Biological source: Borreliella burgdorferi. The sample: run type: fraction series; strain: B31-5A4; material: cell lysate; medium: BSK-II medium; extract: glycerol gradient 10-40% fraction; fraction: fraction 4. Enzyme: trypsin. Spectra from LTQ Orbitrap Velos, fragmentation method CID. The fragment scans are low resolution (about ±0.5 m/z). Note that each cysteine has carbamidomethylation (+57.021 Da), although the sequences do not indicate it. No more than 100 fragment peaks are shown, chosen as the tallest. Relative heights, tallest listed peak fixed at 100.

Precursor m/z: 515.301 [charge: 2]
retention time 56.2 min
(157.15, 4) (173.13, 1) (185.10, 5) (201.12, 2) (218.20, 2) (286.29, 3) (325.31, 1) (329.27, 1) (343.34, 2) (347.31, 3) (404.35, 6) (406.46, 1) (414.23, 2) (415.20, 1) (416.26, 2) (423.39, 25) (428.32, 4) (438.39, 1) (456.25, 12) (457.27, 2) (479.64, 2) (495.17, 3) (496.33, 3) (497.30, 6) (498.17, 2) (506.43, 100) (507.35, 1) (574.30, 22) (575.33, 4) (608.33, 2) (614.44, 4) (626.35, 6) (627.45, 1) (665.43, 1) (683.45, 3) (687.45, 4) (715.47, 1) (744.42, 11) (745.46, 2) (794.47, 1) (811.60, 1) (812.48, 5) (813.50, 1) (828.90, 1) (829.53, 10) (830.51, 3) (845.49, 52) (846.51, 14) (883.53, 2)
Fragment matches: 157.15 is a2; 185.10 is b2; 218.20 is y2; 286.29 is b3; 343.34 is b4; 347.31 is y3; 404.35 is y4; 423.39 is y9(2+); 428.32 is a5; 456.25 is b5; 457.27 is b5 isotope; 506.43 is precursor-18(2+); 574.30 is y6; 575.33 is y6 isotope; 608.33 is b7-18; 626.35 is b7; 627.45 is b7 isotope; 683.45 is b8; 687.45 is y7; 744.42 is y8; 745.46 is y8 isotope; 812.48 is b9; 813.50 is b9 isotope; 845.49 is y9; 846.51 is y9 isotope; 883.53 is b10
Peptide call: AITGLGLGEAK
How sure: near certain
Modified residues: none
Chemical formula: C45H80N12O15
Intensity explained: 85%
Cleavages seen: 8 of 10
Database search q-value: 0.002
Protein: Large ribosomal subunit protein bL12 (rplL, O51351)
Location: 78-88
Protein's organism: Borreliella burgdorferi
Observed mass: 1028.587 Da
Residues whose order the peaks leave open: A1-I2, G6-L7